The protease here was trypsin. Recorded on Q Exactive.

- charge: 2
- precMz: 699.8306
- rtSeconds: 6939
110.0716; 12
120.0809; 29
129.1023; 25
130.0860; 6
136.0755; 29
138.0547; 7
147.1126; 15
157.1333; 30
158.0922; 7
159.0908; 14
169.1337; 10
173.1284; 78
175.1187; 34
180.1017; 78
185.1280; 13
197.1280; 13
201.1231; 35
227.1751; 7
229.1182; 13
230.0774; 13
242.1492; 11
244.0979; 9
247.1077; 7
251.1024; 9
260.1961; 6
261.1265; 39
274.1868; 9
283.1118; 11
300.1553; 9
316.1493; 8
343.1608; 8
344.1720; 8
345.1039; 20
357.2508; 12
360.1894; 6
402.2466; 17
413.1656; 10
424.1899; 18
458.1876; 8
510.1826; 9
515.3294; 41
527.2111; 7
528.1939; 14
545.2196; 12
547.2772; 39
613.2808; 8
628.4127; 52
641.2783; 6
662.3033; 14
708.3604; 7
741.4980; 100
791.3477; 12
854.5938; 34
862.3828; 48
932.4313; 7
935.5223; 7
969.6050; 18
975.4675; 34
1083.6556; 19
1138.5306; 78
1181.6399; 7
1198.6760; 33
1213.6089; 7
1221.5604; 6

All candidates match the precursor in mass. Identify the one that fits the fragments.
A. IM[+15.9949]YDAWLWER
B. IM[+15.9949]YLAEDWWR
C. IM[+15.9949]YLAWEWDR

Option B. Matching the b and y ions to the spectrum gives 5 for A, 9 for B and 7 for C.

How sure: 0.99
Ion assignments: Y immonium (136.08), y1-NH3 (158.09), W immonium (159.09), y1 (175.12), b2-CH4SO (197.13), b2 (261.13), y2-NH3 (344.17), b3-CH4SO (360.19), b3 (424.19), y3 (547.28), y4 (662.30), y5 (791.35), y6 (862.38), y7 (975.47), y8 (1138.53), y9-CH4SO (1221.56)
Probable second peptide in the scan: SLDNDILILQVR [z=2] - b2 (201.12), y2 (274.19), b3 (316.15), y3 (402.25), y4 (515.33), b5 (545.22), y5 (628.41), y6 (741.50), y8 (969.61), y9 (1083.66), y10 (1198.68)